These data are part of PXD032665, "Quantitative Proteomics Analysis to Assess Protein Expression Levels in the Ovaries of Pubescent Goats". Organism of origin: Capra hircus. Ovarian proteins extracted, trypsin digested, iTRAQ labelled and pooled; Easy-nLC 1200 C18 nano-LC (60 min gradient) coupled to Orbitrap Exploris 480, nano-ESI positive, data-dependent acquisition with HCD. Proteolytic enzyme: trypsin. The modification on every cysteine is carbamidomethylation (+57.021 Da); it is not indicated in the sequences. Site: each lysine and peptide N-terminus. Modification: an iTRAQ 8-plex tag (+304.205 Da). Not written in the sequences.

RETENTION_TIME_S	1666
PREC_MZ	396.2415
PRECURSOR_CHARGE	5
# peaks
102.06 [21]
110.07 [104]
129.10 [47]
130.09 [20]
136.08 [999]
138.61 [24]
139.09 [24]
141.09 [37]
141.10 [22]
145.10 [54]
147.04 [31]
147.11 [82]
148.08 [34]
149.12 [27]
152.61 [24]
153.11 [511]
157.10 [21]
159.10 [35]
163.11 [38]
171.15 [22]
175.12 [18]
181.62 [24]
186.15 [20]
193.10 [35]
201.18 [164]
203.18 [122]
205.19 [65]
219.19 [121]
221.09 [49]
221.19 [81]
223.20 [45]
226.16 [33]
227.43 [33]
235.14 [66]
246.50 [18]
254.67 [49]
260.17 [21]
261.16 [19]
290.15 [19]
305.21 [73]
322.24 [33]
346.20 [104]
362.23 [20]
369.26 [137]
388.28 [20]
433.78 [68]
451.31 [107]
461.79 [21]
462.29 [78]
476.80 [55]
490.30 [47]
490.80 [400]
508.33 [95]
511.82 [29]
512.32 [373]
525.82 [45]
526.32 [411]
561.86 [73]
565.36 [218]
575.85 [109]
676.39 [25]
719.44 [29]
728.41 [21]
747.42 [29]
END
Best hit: KEGGAVVYGGK [firm]
Modified residues: only the fixed ones; Elemental formula: C68[13C]21H149N22[15N]3O24; Theoretical neutral mass: 1976.1823 Da; Precursor error: -5.6 ppm; Matched intensity: 48%; Bond coverage: 9 of 10; Measured neutral mass: 1976.171 Da; Residues whose order the peaks leave open: V7-Y8
Ion assignments:
102.06: E immonium
136.08: Y immonium
226.16: y1++
254.67: y2++
305.21: whole tag
369.26: b1++
433.78: b2++
451.31: y1+
462.29: b3++
490.80: b4++
508.33: y2+
526.32: b5++
565.36: y3+
575.85: b6++